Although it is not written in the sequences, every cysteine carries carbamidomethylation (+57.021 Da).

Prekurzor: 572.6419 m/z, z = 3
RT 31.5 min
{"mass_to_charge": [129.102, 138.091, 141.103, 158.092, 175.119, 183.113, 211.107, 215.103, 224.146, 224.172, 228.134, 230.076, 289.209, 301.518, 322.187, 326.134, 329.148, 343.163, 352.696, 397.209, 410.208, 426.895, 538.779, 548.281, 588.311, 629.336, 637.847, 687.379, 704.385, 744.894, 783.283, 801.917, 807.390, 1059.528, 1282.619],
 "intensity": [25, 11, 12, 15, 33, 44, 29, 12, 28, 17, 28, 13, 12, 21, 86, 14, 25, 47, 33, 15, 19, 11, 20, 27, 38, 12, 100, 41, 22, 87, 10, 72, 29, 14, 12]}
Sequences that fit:
- LNDVVVKEDRPEFR (prob. 99%)
Calculated mass: 1714.9002 Da; Intensity explained: 76%; Source protein: Large ribosomal subunit protein uL30 (rpmD, A0ABY6IDS8); Neutral mass: 1714.904 Da; Order not fixed by the main ion series: K7-E8, P11-E12
Fragment ions: 158.092: y1-NH3 | 175.119: y1 | 211.107: b2-NH3 | 215.103: internal DV | 228.134: b2 | 230.076: internal ND | 322.187: y2 | 326.134: b3-NH3 | 329.148: internal NDV | 343.163: b3 | 352.696: y5²⁺ | 410.208: y6²⁺ | 538.779: y8²⁺ | 548.281: y4 | 588.311: y9²⁺ | 629.336: y10-NH3²⁺ | 637.847: y10²⁺ | 687.379: y11²⁺ | 704.385: y5 | 744.894: y12²⁺ | 801.917: y13²⁺ | 1059.528: y8-NH3

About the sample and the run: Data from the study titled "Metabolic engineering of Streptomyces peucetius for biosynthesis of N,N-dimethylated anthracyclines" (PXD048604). Source organism: Streptomyces peucetius subsp. caesius. Cleaved with trypsin. Instrument used: Q Exactive HF. Fragmentation used: HCD.